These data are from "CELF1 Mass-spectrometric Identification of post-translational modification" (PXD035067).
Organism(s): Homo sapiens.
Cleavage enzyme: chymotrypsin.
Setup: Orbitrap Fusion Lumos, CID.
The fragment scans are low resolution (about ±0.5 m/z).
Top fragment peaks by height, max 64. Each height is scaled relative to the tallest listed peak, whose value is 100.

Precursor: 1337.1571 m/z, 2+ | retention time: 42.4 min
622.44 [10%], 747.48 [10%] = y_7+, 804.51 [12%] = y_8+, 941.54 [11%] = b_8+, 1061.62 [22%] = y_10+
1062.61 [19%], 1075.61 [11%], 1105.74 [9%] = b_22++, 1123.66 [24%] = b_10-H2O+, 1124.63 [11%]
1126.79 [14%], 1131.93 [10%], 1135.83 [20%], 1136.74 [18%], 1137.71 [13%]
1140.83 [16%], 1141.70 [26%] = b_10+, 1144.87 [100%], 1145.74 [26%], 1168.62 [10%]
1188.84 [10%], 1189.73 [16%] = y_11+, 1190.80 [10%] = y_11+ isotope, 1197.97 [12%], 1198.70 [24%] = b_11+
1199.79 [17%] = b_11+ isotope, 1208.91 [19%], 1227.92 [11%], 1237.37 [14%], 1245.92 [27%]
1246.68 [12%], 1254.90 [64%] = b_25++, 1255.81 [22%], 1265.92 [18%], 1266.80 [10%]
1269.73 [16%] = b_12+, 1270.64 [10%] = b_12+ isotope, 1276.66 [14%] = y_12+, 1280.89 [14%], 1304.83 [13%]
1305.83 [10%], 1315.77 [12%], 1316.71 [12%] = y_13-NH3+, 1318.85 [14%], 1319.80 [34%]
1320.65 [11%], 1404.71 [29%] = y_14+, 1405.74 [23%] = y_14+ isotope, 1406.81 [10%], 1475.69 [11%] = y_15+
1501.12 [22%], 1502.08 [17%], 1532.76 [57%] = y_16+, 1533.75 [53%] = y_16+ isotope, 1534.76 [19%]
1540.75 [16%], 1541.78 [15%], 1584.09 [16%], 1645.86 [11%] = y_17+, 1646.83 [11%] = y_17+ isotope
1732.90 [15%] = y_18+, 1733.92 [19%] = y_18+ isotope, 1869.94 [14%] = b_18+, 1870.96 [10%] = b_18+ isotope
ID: NQN(+0.98)LLTQQSIGAAGSQKEGPEGANLF
Reliability: uncertain, 45%
Other candidates: N(+0.98)QNLLTQQSIGAAGSQKEGPEGANLF (outside chance, 25%); NQNLLTQ(+0.98)QSIGAAGSQKEGPEGANLF (outside chance, 10%); NQNLLTQQ(+0.98)SIGAAGSQKEGPEGANLF (outside chance, 10%)
Protein: CUGBP Elav-like family member 1 (CELF1, Q92879)
Protein positions: 379-404
Neutral mass: 2672.300 Da